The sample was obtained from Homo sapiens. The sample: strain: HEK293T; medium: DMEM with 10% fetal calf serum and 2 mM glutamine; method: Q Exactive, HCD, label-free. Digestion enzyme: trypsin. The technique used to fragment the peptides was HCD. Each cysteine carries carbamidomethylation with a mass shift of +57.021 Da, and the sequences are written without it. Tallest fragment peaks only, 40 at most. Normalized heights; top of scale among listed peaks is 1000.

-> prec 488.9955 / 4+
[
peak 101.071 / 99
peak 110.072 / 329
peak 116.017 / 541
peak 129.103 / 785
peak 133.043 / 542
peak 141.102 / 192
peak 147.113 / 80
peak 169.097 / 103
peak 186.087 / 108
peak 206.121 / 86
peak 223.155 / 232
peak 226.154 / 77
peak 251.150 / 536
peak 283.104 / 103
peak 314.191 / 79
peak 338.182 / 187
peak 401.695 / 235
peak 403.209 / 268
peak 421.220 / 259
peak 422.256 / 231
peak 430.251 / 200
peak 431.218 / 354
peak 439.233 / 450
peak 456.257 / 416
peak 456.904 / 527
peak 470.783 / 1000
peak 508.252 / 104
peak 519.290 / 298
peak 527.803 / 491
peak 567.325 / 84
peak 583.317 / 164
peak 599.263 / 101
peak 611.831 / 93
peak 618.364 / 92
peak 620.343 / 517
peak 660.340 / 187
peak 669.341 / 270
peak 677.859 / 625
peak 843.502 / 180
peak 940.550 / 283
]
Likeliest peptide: HLSTCDGQNPPKKQAGSK - very high
Theoretical neutral mass: 1951.9534 Da | Precursor mass error: -0.3 ppm | Intensity explained: 70% | Cleavages seen: 10 of 17 | Protein: NF-kappa-B-repressing factor (NKRF, O15226) | Residues whose order the peaks leave open: H1-L2, G7-Q8, P11-K12, K13-S17
Annotation: y1 147.113, y6 618.364, y8 843.502, y8(2+) 422.256, y9 940.550, y9(2+) 470.783, y9(3+) 314.191, y10(2+) 527.803, y12(2+) 620.343, y13(2+) 677.859, b2 251.150, b3 338.182, b4 439.233, b5 599.263, y1-H2O 129.103, y10-NH3(2+) 519.290, y11-NH3(2+) 583.317, y12-NH3(2+) 611.831, y13-NH3(2+) 669.341, b4-H2O 421.220, a2 223.155, int(GQ) 186.087, int(PK) 226.154, immonium Q 101.071, immonium H 110.072, immonium C(cam) 133.043